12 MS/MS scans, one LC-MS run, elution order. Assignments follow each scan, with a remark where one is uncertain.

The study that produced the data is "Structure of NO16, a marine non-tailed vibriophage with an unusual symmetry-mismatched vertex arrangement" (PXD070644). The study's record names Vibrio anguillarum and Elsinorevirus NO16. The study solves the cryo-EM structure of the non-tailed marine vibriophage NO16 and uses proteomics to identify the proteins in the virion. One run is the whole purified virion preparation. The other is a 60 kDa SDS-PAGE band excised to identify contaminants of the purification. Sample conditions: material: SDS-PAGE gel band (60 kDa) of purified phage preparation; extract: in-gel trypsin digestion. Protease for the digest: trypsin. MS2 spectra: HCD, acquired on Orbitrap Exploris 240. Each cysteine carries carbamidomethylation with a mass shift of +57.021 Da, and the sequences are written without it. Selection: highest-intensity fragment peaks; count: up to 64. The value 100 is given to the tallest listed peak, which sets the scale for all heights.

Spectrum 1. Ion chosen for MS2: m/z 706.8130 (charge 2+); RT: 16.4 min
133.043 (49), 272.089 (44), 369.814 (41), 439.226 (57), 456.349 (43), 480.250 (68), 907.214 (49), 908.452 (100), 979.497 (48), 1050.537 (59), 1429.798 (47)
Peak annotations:
133.04	imm C(cam)
439.23	y(3)
908.45	y(7)
979.50	y(8)
1050.54	y(9)
Assignment: SDCAANQQVTYR
Probability correct: 0.90
Next best: none in contention
Precursor error: -2.5 ppm
Source protein: Desmoglein-1 (DSG1, Q02413)
Protein's organism: Homo sapiens
Peptide ends: one end was not made by the enzyme
Residues the ladder does not order: S1-C3, N6-V9, T10-R12

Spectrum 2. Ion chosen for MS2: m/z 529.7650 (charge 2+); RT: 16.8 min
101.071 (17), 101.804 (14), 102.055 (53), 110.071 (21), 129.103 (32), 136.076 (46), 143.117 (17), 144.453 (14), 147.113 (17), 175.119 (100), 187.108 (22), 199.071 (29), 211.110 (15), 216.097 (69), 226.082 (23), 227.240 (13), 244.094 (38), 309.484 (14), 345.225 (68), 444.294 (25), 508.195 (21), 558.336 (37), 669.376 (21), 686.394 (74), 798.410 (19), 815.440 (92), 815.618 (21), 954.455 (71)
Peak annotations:
101.07	imm Q
102.06	imm E
175.12	y(1)
216.10	a(2)
226.08	b(2)-H2O
244.09	b(2)
345.23	y(3)
444.29	y(4)
558.34	y(5)
686.39	y(6)
798.41	y(7)-NH3
815.44	y(7)
Assignment: NEEQNVGIR
Probability correct: 0.99
Next best: none in contention
Precursor error: +0.2 ppm
Source protein: Chaperonin GroEL (groL, A0ABD4KMS5)
Protein's organism: Vibrio anguillarum
Peptide ends: one end was not made by the enzyme
Residues the ladder does not order: N1-E2, G7-I8

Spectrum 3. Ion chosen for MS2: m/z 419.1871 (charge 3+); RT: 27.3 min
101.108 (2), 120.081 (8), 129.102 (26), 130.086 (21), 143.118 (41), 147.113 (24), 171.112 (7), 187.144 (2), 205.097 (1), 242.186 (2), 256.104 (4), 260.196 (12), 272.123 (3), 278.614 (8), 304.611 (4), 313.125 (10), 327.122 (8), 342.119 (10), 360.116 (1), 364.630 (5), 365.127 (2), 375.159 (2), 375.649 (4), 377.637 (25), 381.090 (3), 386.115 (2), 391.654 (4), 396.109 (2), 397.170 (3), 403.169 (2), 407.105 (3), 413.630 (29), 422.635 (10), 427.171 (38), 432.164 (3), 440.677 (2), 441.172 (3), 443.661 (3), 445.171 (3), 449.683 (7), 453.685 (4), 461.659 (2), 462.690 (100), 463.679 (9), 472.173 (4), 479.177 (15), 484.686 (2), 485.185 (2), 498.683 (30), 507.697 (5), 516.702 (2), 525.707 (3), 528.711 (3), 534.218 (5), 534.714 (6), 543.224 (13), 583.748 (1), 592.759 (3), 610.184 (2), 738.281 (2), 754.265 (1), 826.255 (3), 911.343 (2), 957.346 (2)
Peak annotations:
101.11	imm K
129.10	y(1)-H2O
130.09	y(1)-NH3
143.12	a(2)
147.11	y(1)
171.11	b(2)
242.19	y(2)-H2O
260.20	y(2)
463.68	y(8)-NH3++
534.22	y(10)-H2O++
534.71	y(10)-NH3++
543.22	y(10)++
583.75	y(11)-H2O++
592.76	y(11)++
738.28	y(6)-NH3
Assignment: AVAAGMNPMDLK with a calcium ion in place of two protons (+37.947 Da) (unlocalised)
Probability correct: 0.40
Next best: another sequence or form, probability 0.60

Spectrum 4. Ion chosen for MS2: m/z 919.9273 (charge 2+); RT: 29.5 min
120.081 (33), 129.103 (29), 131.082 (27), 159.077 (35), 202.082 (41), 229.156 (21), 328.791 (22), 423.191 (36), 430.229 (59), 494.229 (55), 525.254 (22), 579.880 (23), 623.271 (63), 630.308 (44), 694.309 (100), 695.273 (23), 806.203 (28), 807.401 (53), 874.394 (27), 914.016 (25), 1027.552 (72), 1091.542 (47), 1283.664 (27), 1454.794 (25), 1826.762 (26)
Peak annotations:
129.10	y(1)-H2O
131.08	a(2)
159.08	b(2)
202.08	NS internal
423.19	y(3)
430.23	y(4)-CH4SO
494.23	y(4)
623.27	y(5)
630.31	y(6)-CH4SO
694.31	y(6)
807.40	y(7)
1091.54	y(10)
Assignment: SANSDSSVGNIIAEAM[Oxidation]EK
Probability correct: 0.90
Next best: none in contention
Precursor error: +2.0 ppm
Peptide ends: one end was not made by the enzyme
Residues the ladder does not order: S1-A2, N3-V8, G9-I11, M16-K18

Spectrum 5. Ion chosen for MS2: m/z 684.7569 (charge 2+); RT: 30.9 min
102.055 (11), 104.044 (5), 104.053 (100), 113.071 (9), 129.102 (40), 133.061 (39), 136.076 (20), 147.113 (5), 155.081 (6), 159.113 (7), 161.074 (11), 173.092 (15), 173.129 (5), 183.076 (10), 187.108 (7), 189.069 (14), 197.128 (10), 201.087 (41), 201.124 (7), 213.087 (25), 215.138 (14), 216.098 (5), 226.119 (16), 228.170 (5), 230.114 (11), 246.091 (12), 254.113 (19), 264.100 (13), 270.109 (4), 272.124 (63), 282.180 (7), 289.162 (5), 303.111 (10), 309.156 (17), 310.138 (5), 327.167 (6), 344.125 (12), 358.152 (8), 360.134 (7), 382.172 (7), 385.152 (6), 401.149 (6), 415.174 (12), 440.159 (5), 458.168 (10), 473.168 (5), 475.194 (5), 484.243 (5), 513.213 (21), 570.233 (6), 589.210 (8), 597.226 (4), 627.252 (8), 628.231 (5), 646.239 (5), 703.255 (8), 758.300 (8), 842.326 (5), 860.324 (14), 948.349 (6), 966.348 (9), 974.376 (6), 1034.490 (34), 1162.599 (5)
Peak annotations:
102.06	a(1)
104.05	imm M
133.06	y(2)
161.07	MG-CO internal
173.09	a(2)
183.08	b(2)-H2O
189.07	MG internal
201.09	b(2)
213.09	PD internal
246.09	y(3)-H2O
254.11	b(3)-H2O
264.10	y(3)
272.12	b(3)
303.11	y(4)-H2O
344.13	MPD internal
385.15	b(4)-H2O
401.15	PDMG internal
458.17	PDMGG internal
589.21	PDMGGM internal
860.32	b(9)
966.35	y(11)
Assignment: EAAMPDMGGMGGMGG
Probability correct: 0.90
Next best: none in contention
Precursor error: +1.0 ppm
Source protein: Chaperonin GroEL (groL, A0ABD4KMS5)
Protein's organism: Vibrio anguillarum
Peptide ends: one end was not made by the enzyme
Residues the ladder does not order: E1-A2, P5-G9, M10-G12

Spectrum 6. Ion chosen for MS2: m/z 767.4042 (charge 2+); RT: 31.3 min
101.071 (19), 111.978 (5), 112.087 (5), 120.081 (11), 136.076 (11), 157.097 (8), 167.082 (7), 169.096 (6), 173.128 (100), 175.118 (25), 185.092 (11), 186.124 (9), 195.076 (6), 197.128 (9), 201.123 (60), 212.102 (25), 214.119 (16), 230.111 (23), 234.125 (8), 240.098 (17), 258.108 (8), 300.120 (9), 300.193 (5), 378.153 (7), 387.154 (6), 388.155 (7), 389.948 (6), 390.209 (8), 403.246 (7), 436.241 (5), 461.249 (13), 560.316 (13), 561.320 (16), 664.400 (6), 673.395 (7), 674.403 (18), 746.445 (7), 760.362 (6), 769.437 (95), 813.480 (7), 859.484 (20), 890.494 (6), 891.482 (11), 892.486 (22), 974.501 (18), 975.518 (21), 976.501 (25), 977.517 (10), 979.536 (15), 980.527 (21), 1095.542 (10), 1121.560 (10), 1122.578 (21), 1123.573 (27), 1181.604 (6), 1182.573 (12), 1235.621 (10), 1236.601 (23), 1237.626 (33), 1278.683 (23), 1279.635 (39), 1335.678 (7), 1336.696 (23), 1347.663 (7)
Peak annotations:
112.09	imm R-NH3
120.08	imm F
173.13	a(2)
175.12	y(1)
201.12	b(2)
300.19	b(3)
390.21	y(4)
461.25	y(5)
560.32	y(6)
673.40	y(7)
974.50	b(9)
Assignment: TVVNFDNAIVAAGSR
Probability correct: 0.99
Next best: none in contention
Precursor error: -0.6 ppm
Source protein: Dihydrolipoyl dehydrogenase (lpdA, A0A191W1L6)
Protein's organism: Vibrio anguillarum
Residues the ladder does not order: T1-V2, N4-A8, A12-S14

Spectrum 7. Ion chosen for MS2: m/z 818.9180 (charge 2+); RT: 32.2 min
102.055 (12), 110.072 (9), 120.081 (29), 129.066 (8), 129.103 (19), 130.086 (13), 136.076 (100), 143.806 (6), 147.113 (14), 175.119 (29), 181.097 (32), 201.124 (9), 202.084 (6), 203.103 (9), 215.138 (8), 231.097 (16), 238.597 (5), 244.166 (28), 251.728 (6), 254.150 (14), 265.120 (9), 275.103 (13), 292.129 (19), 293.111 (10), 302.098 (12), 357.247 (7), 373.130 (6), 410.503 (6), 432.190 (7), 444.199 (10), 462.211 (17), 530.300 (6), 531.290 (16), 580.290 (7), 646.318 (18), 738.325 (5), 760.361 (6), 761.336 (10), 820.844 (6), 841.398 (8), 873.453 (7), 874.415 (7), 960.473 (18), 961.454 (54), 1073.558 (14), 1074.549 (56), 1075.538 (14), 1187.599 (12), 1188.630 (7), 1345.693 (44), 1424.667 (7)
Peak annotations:
136.08	imm Y
175.12	y(1)
201.12	LS internal
215.14	TI internal
275.10	b(2)-NH3
292.13	b(2)
432.19	b(4)-H2O
531.29	y(4)
646.32	y(5)
761.34	y(6)
874.42	y(7)
961.45	y(8)
1074.55	y(9)
1345.69	y(12)
Assignment: YQGTILSIDDNLQ[Deamidated]R
Probability correct: 0.65
Next best: YQGTILSIDDN[Deamidated]LQR, probability 0.25
These differ only in where the modification sits.
Source protein: Desmoglein-1 (DSG1, Q02413)
Protein's organism: Homo sapiens

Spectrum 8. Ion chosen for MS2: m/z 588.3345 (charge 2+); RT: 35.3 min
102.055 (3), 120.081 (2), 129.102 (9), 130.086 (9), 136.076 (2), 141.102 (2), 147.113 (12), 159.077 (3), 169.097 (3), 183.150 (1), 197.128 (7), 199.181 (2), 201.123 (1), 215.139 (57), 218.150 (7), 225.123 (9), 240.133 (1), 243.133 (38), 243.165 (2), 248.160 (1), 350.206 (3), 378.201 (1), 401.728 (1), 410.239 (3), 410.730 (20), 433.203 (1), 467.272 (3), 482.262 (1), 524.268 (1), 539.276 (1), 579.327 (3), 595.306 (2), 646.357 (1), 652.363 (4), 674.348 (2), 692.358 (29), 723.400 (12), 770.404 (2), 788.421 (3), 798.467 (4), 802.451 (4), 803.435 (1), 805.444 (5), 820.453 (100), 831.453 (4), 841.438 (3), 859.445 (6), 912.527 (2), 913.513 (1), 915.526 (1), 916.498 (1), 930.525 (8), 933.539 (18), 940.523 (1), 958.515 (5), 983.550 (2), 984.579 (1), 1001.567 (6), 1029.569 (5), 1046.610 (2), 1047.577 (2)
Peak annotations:
102.06	a(1)
129.10	y(1)-H2O
130.09	y(1)-NH3
141.10	PA-CO internal
147.11	y(1)
169.10	PA internal
201.12	y(2)-NH3
215.14	a(2)
218.15	y(2)
225.12	b(2)-H2O
243.13	b(2)
401.73	y(8)-H2O++
410.73	y(8)++
433.20	PALE[Cation:Na] internal
467.27	y(9)++
539.28	y(5)
579.33	precursor-H2O++
652.36	y(6)
723.40	y(7)
770.40	b(7)-H2O
788.42	b(7)
802.45	y(8)-H2O
803.44	y(8)-NH3
820.45	y(8)
831.45	a(8)
841.44	b(8)-H2O
859.45	b(8)
915.53	y(9)-H2O
916.50	y(9)-NH3
930.53	a(9)
933.54	y(9)
940.52	b(9)-H2O
958.52	b(9)
1001.57	a(10)
1029.57	b(10)
1046.61	y(10)
Assignment: ELLPALEAVAK and a sodium ion in place of a proton (+21.982 Da), position not fixed by the fragments
Probability correct: 0.90
Next best: none in contention

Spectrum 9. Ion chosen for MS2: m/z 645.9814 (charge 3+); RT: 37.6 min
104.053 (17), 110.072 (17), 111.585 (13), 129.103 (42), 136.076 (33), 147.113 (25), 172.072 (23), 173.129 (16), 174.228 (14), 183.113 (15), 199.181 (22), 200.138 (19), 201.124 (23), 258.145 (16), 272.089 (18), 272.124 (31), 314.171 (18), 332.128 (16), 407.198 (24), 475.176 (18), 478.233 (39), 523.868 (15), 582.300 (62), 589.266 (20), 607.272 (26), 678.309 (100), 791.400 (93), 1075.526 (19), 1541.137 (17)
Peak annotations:
104.05	imm M
129.10	y(1)-H2O
147.11	y(1)
172.07	GN internal
173.13	a(2)
183.11	b(2)-H2O
201.12	b(2)
258.15	y(2)-H2O
272.12	AEA internal
314.17	IAE internal
332.13	EAM internal
407.20	y(3)
478.23	y(4)
589.27	y(5)-H2O
607.27	y(5)
678.31	y(6)
791.40	y(7)
1075.53	y(10)
Assignment: ISANSDSSVGNIIAEAMEK
Probability correct: 0.90
Next best: none in contention
Precursor error: -1.6 ppm
Peptide ends: one end was not made by the enzyme
Residues the ladder does not order: I1-S2, A3-V9, G10-I12, M17-E18

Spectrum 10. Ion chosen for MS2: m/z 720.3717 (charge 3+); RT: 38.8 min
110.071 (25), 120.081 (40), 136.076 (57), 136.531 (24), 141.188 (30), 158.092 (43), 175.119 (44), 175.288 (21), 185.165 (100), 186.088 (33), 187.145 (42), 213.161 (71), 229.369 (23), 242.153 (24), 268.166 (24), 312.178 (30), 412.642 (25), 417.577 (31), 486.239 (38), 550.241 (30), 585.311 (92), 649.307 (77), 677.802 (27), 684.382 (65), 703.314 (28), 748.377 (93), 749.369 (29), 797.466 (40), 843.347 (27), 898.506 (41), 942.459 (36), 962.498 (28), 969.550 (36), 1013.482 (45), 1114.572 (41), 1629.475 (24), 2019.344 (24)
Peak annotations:
158.09	y(1)-NH3
175.12	y(1)
185.17	a(2)
213.16	b(2)
486.24	y(4)-CH4SO
550.24	y(4)
585.31	y(5)-CH4SO
649.31	y(5)
684.38	y(6)-CH4SO
748.38	y(6)
797.47	y(7)-CH4SO
898.51	y(8)-CH4SO
962.50	y(8)
969.55	y(9)-CH4SO
1013.48	b(10)
Assignment: IVAEDVEGEALATLVVNNM[Oxidation]R
Probability correct: 0.90
Next best: none in contention
Precursor error: -0.3 ppm
Peptide ends: one end was not made by the enzyme
Residues the ladder does not order: I1-V2, A3-A10, L11-A12, T13-L14, N17-M19

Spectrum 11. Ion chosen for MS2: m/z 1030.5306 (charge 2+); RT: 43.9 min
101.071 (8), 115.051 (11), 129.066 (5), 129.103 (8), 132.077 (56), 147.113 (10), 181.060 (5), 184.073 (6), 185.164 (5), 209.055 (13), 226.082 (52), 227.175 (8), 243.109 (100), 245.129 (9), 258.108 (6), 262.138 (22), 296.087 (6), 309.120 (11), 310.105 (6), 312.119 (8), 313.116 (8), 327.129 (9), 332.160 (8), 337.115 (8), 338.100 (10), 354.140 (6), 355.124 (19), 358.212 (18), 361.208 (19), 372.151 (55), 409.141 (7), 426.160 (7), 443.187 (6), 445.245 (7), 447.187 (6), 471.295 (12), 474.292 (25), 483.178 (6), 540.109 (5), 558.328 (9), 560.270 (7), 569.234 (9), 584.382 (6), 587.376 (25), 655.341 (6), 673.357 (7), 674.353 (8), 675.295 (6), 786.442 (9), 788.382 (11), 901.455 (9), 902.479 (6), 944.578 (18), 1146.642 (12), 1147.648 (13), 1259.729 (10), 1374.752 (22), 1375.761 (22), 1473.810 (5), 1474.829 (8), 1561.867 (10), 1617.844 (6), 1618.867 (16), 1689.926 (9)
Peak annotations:
101.07	imm Q
129.07	AG internal
129.10	y(1)-H2O
147.11	y(1)
226.08	b(2)-NH3
227.18	IL internal
243.11	b(2)
245.13	PF internal
258.11	QE internal
262.14	y(2)
332.16	SPF internal
354.14	b(3)-H2O
355.12	b(3)-NH3
358.21	PFI internal
361.21	y(3)
372.15	b(3)
426.16	b(4)-NH3
443.19	b(4)
445.25	SPFI internal
447.19	DSPF internal
471.30	PFIL internal
474.29	y(4)
569.23	b(6)-H2O
584.38	PFILL internal
587.38	y(5)
944.58	y(8)
1146.64	y(10)
1147.65	y(10) 13C
1259.73	y(11)
1374.75	y(12)
1375.76	y(12) 13C
1473.81	y(13)
Assignment: NQEAGSVDLDSPFILLVDK
Probability correct: 0.99
Next best: none in contention
Precursor error: -0.3 ppm
Peptide ends: one end was not made by the enzyme
Residues the ladder does not order: N1-Q2, G5-S6, D10-S11, P12-I14

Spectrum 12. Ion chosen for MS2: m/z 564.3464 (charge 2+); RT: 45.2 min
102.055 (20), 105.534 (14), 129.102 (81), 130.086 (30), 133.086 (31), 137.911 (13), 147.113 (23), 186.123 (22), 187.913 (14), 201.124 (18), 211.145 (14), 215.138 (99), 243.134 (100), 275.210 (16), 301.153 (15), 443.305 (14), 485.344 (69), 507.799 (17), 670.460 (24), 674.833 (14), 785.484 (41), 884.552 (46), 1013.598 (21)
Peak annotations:
102.06	imm E
129.10	y(1)-H2O
130.09	y(1)-NH3
147.11	y(1)
186.12	GK internal
211.15	PI internal
215.14	a(2)
243.13	b(2)
275.21	y(2)
301.15	DGK internal
485.34	y(4)
670.46	y(6)
785.48	y(7)
884.55	y(8)
1013.60	y(9)
Assignment: IEVDGKPIKK with an M+1 precursor
Probability correct: 0.99
Next best: none in contention
Residues the ladder does not order: G5-K6, P7-I8